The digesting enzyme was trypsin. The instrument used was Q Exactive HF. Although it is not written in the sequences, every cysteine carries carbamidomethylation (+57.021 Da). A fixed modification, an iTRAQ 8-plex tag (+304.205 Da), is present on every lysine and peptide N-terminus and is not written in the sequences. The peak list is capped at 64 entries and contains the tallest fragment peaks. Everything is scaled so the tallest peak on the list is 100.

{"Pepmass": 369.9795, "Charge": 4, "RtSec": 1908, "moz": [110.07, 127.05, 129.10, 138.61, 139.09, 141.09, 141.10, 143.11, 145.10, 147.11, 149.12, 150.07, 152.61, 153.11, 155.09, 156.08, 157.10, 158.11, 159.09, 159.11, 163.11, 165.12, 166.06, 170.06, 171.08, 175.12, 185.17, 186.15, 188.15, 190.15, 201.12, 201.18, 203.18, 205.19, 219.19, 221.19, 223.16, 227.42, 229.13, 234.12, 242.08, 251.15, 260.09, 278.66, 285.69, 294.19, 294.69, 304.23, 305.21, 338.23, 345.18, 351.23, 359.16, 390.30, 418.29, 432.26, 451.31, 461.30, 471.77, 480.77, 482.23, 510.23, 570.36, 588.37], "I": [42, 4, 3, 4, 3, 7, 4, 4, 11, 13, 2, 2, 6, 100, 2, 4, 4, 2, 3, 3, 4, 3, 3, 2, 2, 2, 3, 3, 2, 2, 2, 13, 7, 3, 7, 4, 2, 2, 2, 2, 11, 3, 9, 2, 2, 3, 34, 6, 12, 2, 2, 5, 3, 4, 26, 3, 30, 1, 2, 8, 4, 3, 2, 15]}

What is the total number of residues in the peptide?
It contains 8 residues.

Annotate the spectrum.
y1 +K (451.31) | y2 +H (588.37) | y2²⁺ (294.69) | y3²⁺ +L (351.23) | y6²⁺ +GSD (480.77) | b1 +L (418.29) | y2-H2O (570.36) | y6-H2O²⁺ (471.77) | a1 (390.30) | internal GSD-H2O (242.08) | internal GSD (260.09) | H immonium (110.07) | intact tag (305.21)

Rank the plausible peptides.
{"LVGSDLHK": 0.99}

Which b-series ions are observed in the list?
b1.

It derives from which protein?
EMILIN-1 (A0A8C2RKQ7), residues 514 to 521; it is shared, with other genes numbering 1.